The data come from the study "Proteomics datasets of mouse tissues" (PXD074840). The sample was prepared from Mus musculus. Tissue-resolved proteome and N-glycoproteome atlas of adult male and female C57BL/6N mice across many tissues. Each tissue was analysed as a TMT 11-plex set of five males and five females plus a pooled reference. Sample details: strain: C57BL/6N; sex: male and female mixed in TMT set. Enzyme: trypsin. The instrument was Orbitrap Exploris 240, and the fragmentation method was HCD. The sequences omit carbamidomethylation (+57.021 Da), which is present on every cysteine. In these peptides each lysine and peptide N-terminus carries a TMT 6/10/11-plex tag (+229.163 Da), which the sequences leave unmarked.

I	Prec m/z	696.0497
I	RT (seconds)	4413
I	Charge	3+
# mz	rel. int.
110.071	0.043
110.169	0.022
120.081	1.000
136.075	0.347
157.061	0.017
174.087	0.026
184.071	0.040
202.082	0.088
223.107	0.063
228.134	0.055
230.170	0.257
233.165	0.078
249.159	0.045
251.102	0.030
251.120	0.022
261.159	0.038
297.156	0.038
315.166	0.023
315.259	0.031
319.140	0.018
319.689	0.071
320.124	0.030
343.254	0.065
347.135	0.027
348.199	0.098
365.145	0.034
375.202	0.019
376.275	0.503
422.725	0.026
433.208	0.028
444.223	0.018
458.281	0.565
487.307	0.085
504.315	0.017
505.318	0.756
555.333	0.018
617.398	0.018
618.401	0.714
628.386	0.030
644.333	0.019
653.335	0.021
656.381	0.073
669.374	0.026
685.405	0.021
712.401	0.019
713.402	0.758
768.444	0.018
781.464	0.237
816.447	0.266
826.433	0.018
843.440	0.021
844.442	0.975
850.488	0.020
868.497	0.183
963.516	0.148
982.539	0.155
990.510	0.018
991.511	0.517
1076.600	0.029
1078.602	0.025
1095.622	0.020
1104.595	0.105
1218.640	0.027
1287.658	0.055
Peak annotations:
y1 +K	376.28
y2 +E	505.32
y3 +L	618.40
y4 +Y	781.46
y5 +S	868.50
y6 +N	982.54
y7 +L	1095.62
b1 +L	343.25
b2 +D	458.28
b3 +P	555.33
b4 +T	656.38
b5 +G	713.40
b6 +M	844.44
b7 +F	991.51
b8 +L	1104.60
b9 +N	1218.64
y2-H2O	487.31
y5-H2O	850.49
y7-NH3	1078.60
b6-H2O	826.43
b10-H2O	1287.66
a1	315.26
a4	628.39
a5	685.41
a6	816.45
a7	963.52
a8	1076.60
internal NS-CO	174.09
internal NS-H2O	184.07
internal NS	202.08
internal SY-CO	223.11
internal LN	228.13
internal FL-CO	233.17
internal SY	251.10
internal FL	261.16
internal LNS-H2O	297.16
internal LNS	315.17
internal NSY-H2O	347.14
internal NSY	365.15
internal FLN	375.20
imm(F)	120.08
imm(Y)	136.08
cleaved tag	230.17
Hits:
#1 LDPTGMFLNSYLEK, 99%
Modified residues: only the fixed ones
Intensity explained: 93%
Backbone bonds with an ion: 13 of 13
Protein match: L-gulonolactone oxidase (Gulo, P58710)
Residues: 424-437
Organism: Mus musculus
Stretches of unproven order: none